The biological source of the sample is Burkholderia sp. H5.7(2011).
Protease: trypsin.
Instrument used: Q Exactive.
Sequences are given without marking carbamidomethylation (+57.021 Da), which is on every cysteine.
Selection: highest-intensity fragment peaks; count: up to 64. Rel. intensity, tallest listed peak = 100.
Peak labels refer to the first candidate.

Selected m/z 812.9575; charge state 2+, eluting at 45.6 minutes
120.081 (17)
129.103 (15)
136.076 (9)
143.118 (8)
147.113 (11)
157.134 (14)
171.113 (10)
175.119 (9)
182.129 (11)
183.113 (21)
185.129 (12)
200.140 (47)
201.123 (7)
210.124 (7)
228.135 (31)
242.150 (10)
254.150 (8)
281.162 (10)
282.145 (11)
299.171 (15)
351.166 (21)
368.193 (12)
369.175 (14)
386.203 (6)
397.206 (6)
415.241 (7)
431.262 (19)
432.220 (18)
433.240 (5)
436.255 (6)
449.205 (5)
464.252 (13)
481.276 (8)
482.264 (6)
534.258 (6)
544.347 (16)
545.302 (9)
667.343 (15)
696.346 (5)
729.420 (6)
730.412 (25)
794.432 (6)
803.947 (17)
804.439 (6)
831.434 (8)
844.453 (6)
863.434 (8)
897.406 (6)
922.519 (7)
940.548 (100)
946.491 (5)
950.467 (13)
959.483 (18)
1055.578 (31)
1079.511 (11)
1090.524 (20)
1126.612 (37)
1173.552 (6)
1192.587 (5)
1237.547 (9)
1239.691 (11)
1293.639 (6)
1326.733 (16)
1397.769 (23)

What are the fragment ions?
y1-H2O (129.103), y1 (147.113), LA-CO internal (157.134), SL-H2O internal (183.113), LA internal (185.129), a2 (200.140), SL internal (201.123), b2-H2O (210.124), b2 (228.135), b3-H2O (281.162), b3-NH3 (282.145), b3 (299.171), b4-H2O (368.193), b4-NH3 (369.175), b4 (386.203), LADP internal (397.206), y4 (431.262), b5-H2O (481.276), b5-NH3 (482.264), y5 (544.347), b7-H2O (667.343), y7 (730.412), prec-H2O++ (803.947), prec-NH3++ (804.439), y9 (940.548), y10 (1055.578), y11 (1126.612), y12 (1239.691), y13 (1326.733), y14 (1397.769)

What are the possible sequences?
QVASLADPIGEIGNLK
Certainty: 99%
Looks chimeric with: AVAFM(ox)MDDALLAGER (2+), giving b2 (171.113), y1 (175.119), b3 (242.150), y4 (432.220), y5 (545.302), y8 (844.453), y9 (959.483), y10 (1090.524)